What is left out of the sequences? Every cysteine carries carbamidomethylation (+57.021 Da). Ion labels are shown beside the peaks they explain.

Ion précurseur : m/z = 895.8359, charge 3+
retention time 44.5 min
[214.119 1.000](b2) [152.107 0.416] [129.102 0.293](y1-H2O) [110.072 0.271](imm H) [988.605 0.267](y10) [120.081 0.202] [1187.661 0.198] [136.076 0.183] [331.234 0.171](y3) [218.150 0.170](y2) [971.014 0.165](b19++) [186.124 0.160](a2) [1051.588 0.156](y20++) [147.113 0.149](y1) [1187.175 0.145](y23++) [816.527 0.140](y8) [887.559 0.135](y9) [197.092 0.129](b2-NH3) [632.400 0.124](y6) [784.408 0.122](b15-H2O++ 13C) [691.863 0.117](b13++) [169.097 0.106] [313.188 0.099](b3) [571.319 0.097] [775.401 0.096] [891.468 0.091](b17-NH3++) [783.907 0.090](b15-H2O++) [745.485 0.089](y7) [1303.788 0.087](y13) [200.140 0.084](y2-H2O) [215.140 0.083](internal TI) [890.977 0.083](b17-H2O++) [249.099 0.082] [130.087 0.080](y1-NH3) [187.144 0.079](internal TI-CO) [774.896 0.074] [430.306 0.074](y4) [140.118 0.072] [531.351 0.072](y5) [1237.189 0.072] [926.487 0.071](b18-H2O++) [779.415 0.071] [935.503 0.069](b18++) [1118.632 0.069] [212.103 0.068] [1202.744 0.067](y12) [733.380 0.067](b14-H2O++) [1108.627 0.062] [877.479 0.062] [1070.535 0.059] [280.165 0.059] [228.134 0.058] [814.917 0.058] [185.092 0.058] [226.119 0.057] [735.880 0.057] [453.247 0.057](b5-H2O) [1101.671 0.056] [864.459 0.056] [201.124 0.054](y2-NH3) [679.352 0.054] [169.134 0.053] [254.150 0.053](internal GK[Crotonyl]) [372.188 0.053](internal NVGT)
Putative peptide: VNVGTIGHVDHGK[Crotonyl]TTLTAAITTVLAK (prob. 90%)
Modifications: crotonylation on K13
Formula: C119H201N33O37
Precursor mass error: -0.1 ppm
Bond coverage: 15 of 25
From protein: Elongation factor Tu (tufA, P0A6N3)
Observed mass: 2684.486 Da
Termini: one end was not made by the enzyme

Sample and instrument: Source organism: Escherichia coli. Whole-cell protein digested with trypsin; crotonyl-lysine peptides enriched with anti-crotonyl resin; nanoLC on a 15 cm C18 column with a 40 min gradient; NSI Q Exactive Plus MS/MS. The sample: material: whole-cell protein; genotype: wild type; extract: crotonyl-lysine peptide enrichment. Proteins were proteolysed with trypsin. Fragmentation was carried out by HCD.